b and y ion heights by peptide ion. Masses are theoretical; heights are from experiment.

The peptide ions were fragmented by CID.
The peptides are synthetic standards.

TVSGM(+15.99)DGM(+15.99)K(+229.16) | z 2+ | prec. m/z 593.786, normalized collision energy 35
201.123  2 b2 / 288.155  2 b3 / 376.276  11 y1 / 421.701  2 y5^2 / 450.212  9 y6^2
492.212  2 b5 / 493.728  100 y7^2 / 523.311  3 y2 / 580.333  8 y3 / 607.239  3 b6
695.360  9 y4 / 811.296  3 b8 / 842.395  2 y5 / 899.416  4 y6 / 986.448  9 y7

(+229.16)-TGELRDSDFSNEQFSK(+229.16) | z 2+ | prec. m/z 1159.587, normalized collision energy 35
376.276  8 y1 / 388.239  1 b2 / 463.308  7 y2 / 517.282  5 b3 / 610.376  6 y3
630.366  3 b4 / 669.330  2 b10^2 / 738.435  16 y4 / 786.467  8 b5 / 790.873  7 b12^2
844.908  3 y12^2 / 854.902  4 b13^2 / 867.477  11 y5 / 901.494  64 b6 / 928.437  4 b14^2
971.953  11 b15^2 / 981.520  6 y6 / 988.526  3 b7 / 994.482  6 y15^2 / 1068.552  14 y7
1103.553  100 b8 / 1215.621  85 y8 / 1250.621  5 b9 / 1330.648  4 y9 / 1337.653  2 b10
1417.680  38 y10 / 1451.696  6 b11 / 1532.707  8 y11 / 1580.739  16 b12 / 1688.808  1 y12
1708.798  10 b13 / 1801.892  7 y13 / 1855.866  8 b14 / 1942.898  7 b15 / 1987.956  2 y15

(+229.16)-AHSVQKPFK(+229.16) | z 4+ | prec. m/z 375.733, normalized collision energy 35
219.637  59 b2^2 / 250.169  5 y4^3 / 262.176  9 y2^2 / 263.153  32 b3^2 / 292.855  7 y5^3
294.178  2 b6^3 / 301.207  27 b1 / 310.702  100 y3^2 / 312.687  7 b4^2 / 325.878  7 y6^3
326.529  16 b7^3 / 354.888  89 y7^3 / 375.552  18 b8^3 / 376.276  27 y1 / 400.575  11 y8^3
438.266  82 b2 / 440.764  20 b6^2 / 488.313  34 y6^2 / 489.290  11 b7^2 / 523.344  34 y2
525.298  11 b3 / 531.829  75 y7^2 / 562.824  5 b8^2 / 620.397  50 y3 / 624.367  5 b4
752.425  5 b5

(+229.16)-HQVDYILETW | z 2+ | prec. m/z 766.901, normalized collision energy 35
306.145  17 y2 / 367.229  1 b1 / 435.187  2 y3 / 436.727  10 b5^2 / 493.269  27 b6^2
495.288  1 b2 / 548.271  6 y4 / 549.811  17 b7^2 / 594.356  6 b3 / 614.332  68 b8^2
661.356  2 y5 / 664.856  100 b9^2 / 709.383  10 b4 / 824.419  2 y6 / 872.446  9 b5
939.446  1 y7 / 985.530  40 b6 / 1098.615  26 b7 / 1227.657  29 b8 / 1328.705  1 b9

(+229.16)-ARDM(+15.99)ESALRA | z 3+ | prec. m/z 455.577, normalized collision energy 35
229.158  31 b2^2 / 286.671  100 b3^2 / 359.240  23 y3 / 360.189  15 b4^2 / 424.710  46 b5^2
430.277  54 y4 / 503.745  62 b7^2 / 517.309  92 y5 / 560.287  69 b8^2 / 572.335  46 b3
638.337  8 b9^2 / 646.352  23 y6 / 793.387  15 y7

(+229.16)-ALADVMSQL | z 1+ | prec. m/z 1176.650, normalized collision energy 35
414.291  9 b2 / 485.328  12 b3 / 600.355  100 b4 / 699.424  64 b5 / 830.464  68 b6
876.450  2 y8 / 917.496  39 b7 / 1045.555  59 b8

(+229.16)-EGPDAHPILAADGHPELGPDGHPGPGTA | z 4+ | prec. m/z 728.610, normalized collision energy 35
248.124  5 y3 / 345.177  7 y4 / 359.213  6 b1 / 402.198  1 y5 / 404.683  12 y9^2
416.234  1 b2 / 418.709  9 b6^2 / 467.235  2 b7^2 / 481.720  8 y11^2 / 499.251  65 y6
523.777  20 b8^2 / 537.609  10 b14^3 / 538.262  5 y12^2 / 569.960  7 b15^3 / 580.319  17 b9^2
584.936  1 y19^3 / 602.783  2 y13^2 / 612.974  22 b16^3 / 615.838  15 b10^2 / 622.631  7 y20^3
628.314  92 b4 / 636.310  3 y7 / 650.669  9 b17^3 / 651.356  65 b11^2 / 660.325  4 y21^3
669.676  29 b18^3 / 692.676  14 y22^3 / 693.331  61 y8 / 699.351  40 b5 / 702.027  17 b19^3
708.870  73 b12^2 / 719.839  10 y15^2 / 737.380  4 b13^2 / 738.363  9 y23^3 / 740.369  15 b20^3
748.350  30 y16^2 / 759.376  8 b21^3 / 762.042  71 y24^3 / 800.384  5 y25^3 / 805.063  47 b22^3
805.863  53 y17^2 / 808.358  2 y9 / 832.735  4 y26^3 / 836.410  38 b6 / 837.414  16 b23^3
841.382  10 y18^2 / 851.742  3 y27^3 / 856.421  4 b24^3 / 876.900  19 y19^2 / 888.772  3 b25^3
905.411  22 y10 / 907.779  3 b26^3 / 918.958  5 b16^2 / 933.463  15 b7 / 941.461  2 b27^3
962.433  16 y11 / 975.500  5 b17^2 / 989.984  6 y21^2 / 1004.010  4 b18^2 / 1038.511  100 y22^2
1075.517  9 y12 / 1138.561  5 b21^2 / 1301.705  13 b11 / 1473.754  1 b13

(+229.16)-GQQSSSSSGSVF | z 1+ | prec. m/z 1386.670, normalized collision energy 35
415.250  4 b2 / 543.309  14 b3 / 630.341  14 b4 / 717.373  15 b5 / 804.405  20 b6
891.437  21 b7 / 978.469  24 b8 / 1035.490  22 b9 / 1122.522  87 b10 / 1221.591  100 b11

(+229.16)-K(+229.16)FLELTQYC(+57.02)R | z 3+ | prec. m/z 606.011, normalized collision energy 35
175.119  3 y1 / 294.218  25 b1^2 / 335.150  4 y2 / 367.752  40 b2^2 / 424.294  55 b3^2
485.227  1 y7^2 / 488.815  100 b4^2 / 498.213  16 y3 / 545.357  67 b5^2 / 587.428  37 b1
595.881  24 b6^2 / 626.271  17 y4 / 659.910  91 b7^2 / 727.319  54 y5 / 734.497  4 b2
741.442  50 b8^2 / 821.457  43 b9^2 / 840.403  46 y6 / 847.581  3 b3 / 969.446  28 y7
976.623  5 b4 / 1082.530  10 y8 / 1089.707  3 b5 / 1190.755  2 b6 / 1229.598  11 y9

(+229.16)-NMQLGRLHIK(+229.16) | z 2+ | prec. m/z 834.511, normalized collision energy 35
344.213  16 b1 / 376.276  100 y1 / 448.306  9 y5^2 / 465.263  3 b6^2 / 475.254  8 b2
476.816  27 y6^2 / 489.360  21 y2 / 521.805  2 b7^2 / 533.358  8 y7^2 / 590.335  6 b8^2
597.388  5 y8^2 / 603.312  28 b3 / 626.419  47 y3 / 646.877  13 b9^2 / 662.908  14 y9^2
716.396  2 b4 / 739.503  56 y4 / 895.604  3 y5 / 929.519  24 b6 / 952.625  4 y6
1042.603  22 b7 / 1065.709  16 y7 / 1179.662  9 b8 / 1193.768  24 y8 / 1292.746  21 b9
1324.808  20 y9

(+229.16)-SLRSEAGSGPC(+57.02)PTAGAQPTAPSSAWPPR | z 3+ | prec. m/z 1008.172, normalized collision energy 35
369.224  5 y3 / 555.304  3 y4 / 583.801  3 y11^2 / 586.387  2 b3 / 626.341  2 y5
647.831  1 y12^2 / 666.332  10 b11^2 / 683.349  1 y13^2 / 713.373  2 y6 / 714.859  2 b12^2
747.378  1 y15^2 / 765.383  12 b13^2 / 800.405  15 y7 / 802.462  4 b5 / 829.412  23 b15^2
846.429  3 y17^2 / 864.930  31 b16^2 / 873.499  15 b6 / 897.458  30 y8 / 926.444  1 y18^2
928.960  100 b17^2 / 930.521  6 b7 / 968.495  9 y9 / 974.970  4 y19^2 / 977.486  6 b18^2
1017.553  3 b8 / 1028.010  6 b19^2 / 1046.997  1 y21^2 / 1063.529  13 b20^2 / 1069.542  6 y10
1074.574  5 b9 / 1075.508  2 y22^2 / 1111.026  1 y23^2 / 1155.571  2 b22^2 / 1166.595  85 y11
1199.087  1 b23^2 / 1234.605  7 b24^2 / 1294.654  11 y12 / 1297.114  2 y26^2 / 1327.645  14 b25^2
1331.657  7 b11 / 1353.656  2 y27^2 / 1365.691  4 y13 / 1422.712  16 y14 / 1424.698  2 b27^2
1493.750  4 y15 / 1529.758  2 b13 / 1600.795  3 b14 / 1657.817  1 b15 / 1691.850  3 y17
1728.854  4 b16 / 1856.912  6 b17